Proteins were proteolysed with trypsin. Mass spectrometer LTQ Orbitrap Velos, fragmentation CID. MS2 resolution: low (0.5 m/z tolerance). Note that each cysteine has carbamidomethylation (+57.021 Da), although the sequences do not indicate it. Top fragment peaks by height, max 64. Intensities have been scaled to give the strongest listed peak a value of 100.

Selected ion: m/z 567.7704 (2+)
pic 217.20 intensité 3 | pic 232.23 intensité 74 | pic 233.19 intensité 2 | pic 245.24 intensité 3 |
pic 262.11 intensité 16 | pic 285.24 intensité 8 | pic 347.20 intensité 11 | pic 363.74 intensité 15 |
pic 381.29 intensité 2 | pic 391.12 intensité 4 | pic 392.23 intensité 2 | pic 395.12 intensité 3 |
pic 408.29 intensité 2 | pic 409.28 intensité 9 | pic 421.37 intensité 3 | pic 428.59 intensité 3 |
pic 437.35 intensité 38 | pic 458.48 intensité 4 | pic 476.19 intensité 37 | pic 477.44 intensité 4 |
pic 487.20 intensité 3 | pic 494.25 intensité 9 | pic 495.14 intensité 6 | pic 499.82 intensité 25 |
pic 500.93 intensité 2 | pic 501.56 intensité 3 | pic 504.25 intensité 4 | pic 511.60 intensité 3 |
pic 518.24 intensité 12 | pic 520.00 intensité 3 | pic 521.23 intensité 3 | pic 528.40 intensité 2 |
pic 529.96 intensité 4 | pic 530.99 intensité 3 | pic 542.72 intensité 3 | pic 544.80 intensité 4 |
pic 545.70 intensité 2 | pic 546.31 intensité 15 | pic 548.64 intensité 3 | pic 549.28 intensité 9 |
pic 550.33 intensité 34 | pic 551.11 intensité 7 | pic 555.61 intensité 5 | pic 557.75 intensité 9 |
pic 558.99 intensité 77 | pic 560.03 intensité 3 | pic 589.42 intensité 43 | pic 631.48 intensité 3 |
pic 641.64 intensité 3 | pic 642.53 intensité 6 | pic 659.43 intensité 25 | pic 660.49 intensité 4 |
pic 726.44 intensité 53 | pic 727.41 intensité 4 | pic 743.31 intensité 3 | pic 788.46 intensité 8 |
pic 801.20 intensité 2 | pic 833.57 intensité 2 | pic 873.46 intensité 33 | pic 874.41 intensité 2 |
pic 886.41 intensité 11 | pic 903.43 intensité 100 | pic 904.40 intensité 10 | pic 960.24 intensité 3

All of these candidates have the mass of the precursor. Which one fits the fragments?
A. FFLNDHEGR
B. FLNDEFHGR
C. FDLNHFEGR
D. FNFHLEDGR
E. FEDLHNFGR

D

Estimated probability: 99%
Marked peaks:
232.23,y2
245.24,b2-NH3
262.11,b2
347.20,y3
363.74,y6²⁺
381.29,a3
409.28,b3
437.35,y7²⁺
476.19,y4
494.25,y8²⁺
528.40,b4-H2O
546.31,b4
558.99,p-H2O²⁺
589.42,y5
659.43,b5
660.49,b5 M+1
726.44,y6
727.41,y6 M+1
788.46,b6
873.46,y7
874.41,y7 M+1
886.41,b7-NH3
903.43,b7
904.40,b7 M+1